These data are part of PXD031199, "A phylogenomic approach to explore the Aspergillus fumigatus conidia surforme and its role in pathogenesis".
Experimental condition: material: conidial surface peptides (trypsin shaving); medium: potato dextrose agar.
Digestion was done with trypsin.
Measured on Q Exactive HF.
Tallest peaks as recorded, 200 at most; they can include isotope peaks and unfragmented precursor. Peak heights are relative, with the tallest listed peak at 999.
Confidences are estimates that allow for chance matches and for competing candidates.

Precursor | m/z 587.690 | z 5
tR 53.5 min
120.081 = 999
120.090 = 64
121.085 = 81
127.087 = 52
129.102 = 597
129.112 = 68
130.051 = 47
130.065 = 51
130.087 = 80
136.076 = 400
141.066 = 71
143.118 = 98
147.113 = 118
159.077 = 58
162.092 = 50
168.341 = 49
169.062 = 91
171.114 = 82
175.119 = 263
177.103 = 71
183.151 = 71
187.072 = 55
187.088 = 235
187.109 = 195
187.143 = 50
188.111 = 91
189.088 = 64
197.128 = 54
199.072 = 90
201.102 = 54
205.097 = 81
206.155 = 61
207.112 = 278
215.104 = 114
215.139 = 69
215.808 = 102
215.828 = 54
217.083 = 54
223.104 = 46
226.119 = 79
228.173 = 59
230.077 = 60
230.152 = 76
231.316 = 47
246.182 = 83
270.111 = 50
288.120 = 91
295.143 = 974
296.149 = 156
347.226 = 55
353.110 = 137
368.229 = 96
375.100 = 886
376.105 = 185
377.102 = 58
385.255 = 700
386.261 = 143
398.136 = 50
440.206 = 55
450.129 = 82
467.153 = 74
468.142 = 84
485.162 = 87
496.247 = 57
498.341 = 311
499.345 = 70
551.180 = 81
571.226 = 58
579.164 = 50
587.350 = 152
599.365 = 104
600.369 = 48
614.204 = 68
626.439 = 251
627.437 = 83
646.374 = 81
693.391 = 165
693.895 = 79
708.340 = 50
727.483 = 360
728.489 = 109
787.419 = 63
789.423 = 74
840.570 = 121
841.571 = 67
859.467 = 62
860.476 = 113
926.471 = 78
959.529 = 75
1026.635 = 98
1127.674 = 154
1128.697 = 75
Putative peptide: EGDNSEASFGGVDKNHYTGELTKIPLR
Posterior probability: 90%
Mods: none; Molecular formula: C126H196N36O45; Calculated monoisotopic mass: 2933.4155 Da; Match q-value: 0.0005
Identified fragments: 175.119: y1; 385.255: y3; 498.341: y4; 626.439: y5; 727.483: y6; 840.570: y7; 1026.635: y9; 1127.674: y10; 187.072: b2; 368.229: y3-NH3; 169.062: b2-H2O; 398.136: b4-H2O; 485.162: b5-H2O; 614.204: b6-H2O; 159.077: a2; 270.111: int SEA-H2O; 288.120: int SEA; 120.081: imm(F); 129.112: imm(R); 136.076: imm(Y); 121.085: imm(F) isotope; 386.261: y3 isotope; 499.345: y4 isotope; 627.437: y5 isotope; 728.489: y6 isotope; 841.571: y7 isotope